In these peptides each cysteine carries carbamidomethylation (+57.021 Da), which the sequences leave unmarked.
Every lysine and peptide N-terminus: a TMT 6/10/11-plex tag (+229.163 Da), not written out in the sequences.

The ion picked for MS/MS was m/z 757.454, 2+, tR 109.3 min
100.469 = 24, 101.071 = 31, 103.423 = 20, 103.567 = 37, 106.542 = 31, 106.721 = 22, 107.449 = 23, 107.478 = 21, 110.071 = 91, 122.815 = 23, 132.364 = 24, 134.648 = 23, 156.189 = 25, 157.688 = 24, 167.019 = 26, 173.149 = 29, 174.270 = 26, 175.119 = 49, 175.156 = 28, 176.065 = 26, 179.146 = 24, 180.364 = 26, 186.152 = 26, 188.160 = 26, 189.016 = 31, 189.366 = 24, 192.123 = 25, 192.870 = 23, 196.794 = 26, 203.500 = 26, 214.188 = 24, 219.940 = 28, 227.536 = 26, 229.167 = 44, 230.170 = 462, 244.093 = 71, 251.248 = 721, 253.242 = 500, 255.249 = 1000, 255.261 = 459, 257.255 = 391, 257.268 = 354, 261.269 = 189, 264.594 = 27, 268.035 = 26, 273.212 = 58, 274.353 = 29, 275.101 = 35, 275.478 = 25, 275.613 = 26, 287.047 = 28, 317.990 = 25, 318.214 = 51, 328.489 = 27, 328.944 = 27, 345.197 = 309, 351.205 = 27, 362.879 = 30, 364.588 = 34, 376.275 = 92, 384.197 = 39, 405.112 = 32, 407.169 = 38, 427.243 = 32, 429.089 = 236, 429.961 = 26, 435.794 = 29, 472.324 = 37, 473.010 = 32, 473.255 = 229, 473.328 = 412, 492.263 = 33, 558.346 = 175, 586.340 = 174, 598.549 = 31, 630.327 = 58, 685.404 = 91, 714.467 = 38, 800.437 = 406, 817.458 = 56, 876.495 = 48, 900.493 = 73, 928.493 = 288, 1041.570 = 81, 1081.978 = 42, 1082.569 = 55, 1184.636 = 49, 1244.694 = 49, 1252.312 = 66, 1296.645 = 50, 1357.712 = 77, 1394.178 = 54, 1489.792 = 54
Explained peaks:
| m/z | ion |
|---|---|
| 376.275 | y1 |
| 473.328 | y2 |
| 714.467 | y4 |
| 345.197 | b1 |
| 473.255 | b2 |
| 586.340 | b3 |
| 685.404 | b4 |
| 800.437 | b5 |
| 928.493 | b6 |
| 1041.570 | b7 |
| 558.346 | a3 |
| 900.493 | a6 |
| 101.071 | imm(Q) |
| 230.170 | intact tag |
Top hit: DQLVDQLPK
Estimated probability: 99%
Next best: none in contention
Calculated mass: 1512.8917 Da; Share of listed intensity explained: 31%; Bonds covered: 8 of 8; Order taken from the database: none

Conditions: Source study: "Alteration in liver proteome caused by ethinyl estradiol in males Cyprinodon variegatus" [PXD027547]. Sample: Cyprinodon variegatus. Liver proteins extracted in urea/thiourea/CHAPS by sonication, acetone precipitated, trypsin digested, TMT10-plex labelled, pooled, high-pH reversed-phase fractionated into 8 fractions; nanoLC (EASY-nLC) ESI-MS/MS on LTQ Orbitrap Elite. Recorded for this sample: run type: fraction series; material: liver; sex: male; TMT mix: 5 ethinyl estradiol 100 ng/L pools and 5 solvent control (DMSO) pools; time: 7 days exposure. Digest: trypsin. Spectrometer: LTQ Orbitrap Elite.